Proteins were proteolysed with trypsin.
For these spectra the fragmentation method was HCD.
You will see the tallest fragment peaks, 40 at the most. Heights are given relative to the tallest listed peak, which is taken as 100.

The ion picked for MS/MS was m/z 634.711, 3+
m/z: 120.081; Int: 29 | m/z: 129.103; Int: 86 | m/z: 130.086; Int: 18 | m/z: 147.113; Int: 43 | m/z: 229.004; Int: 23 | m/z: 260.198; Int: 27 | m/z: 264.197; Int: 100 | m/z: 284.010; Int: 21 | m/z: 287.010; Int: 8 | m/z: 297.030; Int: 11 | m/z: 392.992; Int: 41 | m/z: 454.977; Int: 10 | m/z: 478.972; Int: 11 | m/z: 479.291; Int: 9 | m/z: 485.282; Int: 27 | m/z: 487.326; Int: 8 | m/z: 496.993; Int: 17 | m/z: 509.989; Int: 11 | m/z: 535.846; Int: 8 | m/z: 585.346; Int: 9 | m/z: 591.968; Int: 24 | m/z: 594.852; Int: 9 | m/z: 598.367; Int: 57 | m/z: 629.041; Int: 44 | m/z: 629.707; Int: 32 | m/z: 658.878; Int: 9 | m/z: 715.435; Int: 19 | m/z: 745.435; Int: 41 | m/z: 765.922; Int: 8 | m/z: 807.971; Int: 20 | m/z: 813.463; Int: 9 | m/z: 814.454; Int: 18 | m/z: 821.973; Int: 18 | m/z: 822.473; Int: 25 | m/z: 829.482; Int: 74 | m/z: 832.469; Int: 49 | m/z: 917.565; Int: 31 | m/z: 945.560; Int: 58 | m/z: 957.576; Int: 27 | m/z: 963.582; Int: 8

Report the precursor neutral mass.
That works out to 1901.111 Da: (m/z − 1.00728) × 3.

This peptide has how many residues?
18 residues long.

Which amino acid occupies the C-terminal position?
K = lysine.

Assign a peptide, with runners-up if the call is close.
GRASLIFSLKNEVGGLIK (high)

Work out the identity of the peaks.
120.081 -> imm F, 129.103 -> y1-18, 130.086 -> y1-17, 147.113 -> y1, 260.198 -> y2, 479.291 -> y9^2, 485.282 -> b5, 487.326 -> y5, 585.346 -> b11-18^2, 598.367 -> b6, 629.041 -> precursor-17^3, 658.878 -> b12^2, 715.435 -> y7, 745.435 -> b7, 813.463 -> b16-17^2, 814.454 -> b8-18, 821.973 -> b16^2, 822.473 -> b16^2 13C, 829.482 -> y8, 832.469 -> b8, 917.565 -> a9, 945.560 -> b9, 957.576 -> y9

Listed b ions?
b5, b6, b7, b8, b9, b12 and b16.